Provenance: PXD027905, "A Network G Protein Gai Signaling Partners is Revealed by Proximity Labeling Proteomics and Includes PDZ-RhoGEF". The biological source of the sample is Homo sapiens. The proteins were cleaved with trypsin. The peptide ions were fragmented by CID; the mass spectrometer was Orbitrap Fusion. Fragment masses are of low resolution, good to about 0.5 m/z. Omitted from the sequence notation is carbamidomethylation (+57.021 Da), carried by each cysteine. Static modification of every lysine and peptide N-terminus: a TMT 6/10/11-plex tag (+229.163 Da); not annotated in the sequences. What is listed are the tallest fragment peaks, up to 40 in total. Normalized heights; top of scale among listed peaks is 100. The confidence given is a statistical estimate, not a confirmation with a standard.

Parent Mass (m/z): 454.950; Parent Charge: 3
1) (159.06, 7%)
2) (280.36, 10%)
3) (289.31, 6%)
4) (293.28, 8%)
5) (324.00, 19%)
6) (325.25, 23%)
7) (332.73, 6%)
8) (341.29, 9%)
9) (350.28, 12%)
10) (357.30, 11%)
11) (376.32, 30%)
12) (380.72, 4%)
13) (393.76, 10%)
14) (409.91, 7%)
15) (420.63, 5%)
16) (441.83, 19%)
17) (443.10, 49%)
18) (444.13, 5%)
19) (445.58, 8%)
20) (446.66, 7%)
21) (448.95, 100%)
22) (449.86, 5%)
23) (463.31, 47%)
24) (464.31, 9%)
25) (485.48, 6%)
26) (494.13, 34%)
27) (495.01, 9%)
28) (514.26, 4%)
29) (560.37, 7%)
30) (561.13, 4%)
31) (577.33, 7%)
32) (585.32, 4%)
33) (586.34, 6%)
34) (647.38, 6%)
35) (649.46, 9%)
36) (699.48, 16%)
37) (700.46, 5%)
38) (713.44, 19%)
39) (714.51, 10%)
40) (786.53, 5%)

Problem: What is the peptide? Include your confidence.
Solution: VIGSLSNSK [0.99]

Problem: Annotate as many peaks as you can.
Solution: 289.31 (y3++), 332.73 (y4++), 341.29 (b5-H2O++), 350.28 (b5++), 376.32 (y1), 393.76 (b6++), 441.83 (b7-H2O++), 448.95 (p-H2O+++), 463.31 (y2), 464.31 (y2 isotope), 485.48 (b8-H2O++), 494.13 (b8++), 560.37 (y3-NH3), 577.33 (y3), 586.34 (b4), 647.38 (y4-NH3), 699.48 (b5), 700.46 (b5 isotope), 786.53 (b6)